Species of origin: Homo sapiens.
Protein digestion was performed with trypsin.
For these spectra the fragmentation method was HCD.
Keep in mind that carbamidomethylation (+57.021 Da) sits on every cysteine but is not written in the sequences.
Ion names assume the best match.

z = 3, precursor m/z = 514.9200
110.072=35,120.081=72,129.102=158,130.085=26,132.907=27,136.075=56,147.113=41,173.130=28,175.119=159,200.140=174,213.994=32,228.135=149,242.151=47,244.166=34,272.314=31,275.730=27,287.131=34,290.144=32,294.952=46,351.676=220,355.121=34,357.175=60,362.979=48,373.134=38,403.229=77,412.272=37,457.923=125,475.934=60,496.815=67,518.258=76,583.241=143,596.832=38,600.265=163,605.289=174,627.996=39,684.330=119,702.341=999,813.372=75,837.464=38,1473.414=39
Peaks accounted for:
y1 175.119
y2 290.144
y3 403.229
y4 518.258
y5 605.289
y6 702.341
y6^2 351.676
b2 228.135
b3 357.175
b6 600.265
y6-H2O 684.330
y7-NH3 813.372
b6-NH3 583.241
a2 200.140
internal LQ 242.151
internal EN(deam)GA 373.134
Potential peptides: {"NLEN(deam)GALQPSDLDR": "very strong"}
Mods: deamidation on N4
Chemical formula: C63H103N19O26
Monoisotopic mass: 1541.7322 Da
Error: +3.9 ppm
Organism: Homo sapiens
Neutral mass: 1541.738 Da
Order not fixed by the main ion series: N1-L2, N4-A6, L7-Q8